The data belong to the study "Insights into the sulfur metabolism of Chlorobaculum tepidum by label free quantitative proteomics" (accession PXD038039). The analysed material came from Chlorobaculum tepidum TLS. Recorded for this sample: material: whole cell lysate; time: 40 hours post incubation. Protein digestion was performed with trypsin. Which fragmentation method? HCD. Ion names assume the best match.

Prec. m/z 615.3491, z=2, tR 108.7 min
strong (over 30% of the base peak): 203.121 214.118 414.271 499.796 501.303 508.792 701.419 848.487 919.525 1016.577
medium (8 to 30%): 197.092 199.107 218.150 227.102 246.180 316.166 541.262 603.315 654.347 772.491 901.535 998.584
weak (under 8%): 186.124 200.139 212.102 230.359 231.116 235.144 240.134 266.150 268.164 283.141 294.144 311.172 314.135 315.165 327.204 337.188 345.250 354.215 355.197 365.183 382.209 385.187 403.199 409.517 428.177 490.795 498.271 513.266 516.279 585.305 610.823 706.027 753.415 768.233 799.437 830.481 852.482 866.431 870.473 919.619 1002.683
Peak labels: 186.124 is a(2), 197.092 is b(2)-NH3, 200.139 is y(2)-H2O, 212.102 is int(NP), 214.118 is b(2), 218.150 is y(2), 268.164 is int(PVA), 283.141 is int(NPA), 294.144 is b(3)-NH3, 311.172 is b(3), 316.166 is int(PAF), 354.215 is a(4), 355.197 is int(SPVA), 365.183 is b(4)-NH3, 382.209 is b(4), 403.199 is int(PAFS), 414.271 is y(4), 501.303 is y(5), 508.792 is y(10)²⁺, 516.279 is int(PAFSL), 603.315 is int(PAFSLS), 701.419 is y(7), 830.481 is y(8)-H2O, 848.487 is y(8), 919.525 is y(9), 1016.577 is y(10)
Proposed peptide: VNPAFSLSPVAK (confidence 0.99)
Error: +1.7 ppm
Backbone bonds with an ion: 7 of 11
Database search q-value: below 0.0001
From protein: Phosphoglycerate kinase (pgk, Q8KAE1)
Position in protein: 68-79
Observed mass: 1228.684 Da
Order not fixed by the main ion series: V1-N2, S6-L7, P9-V10, A11-K12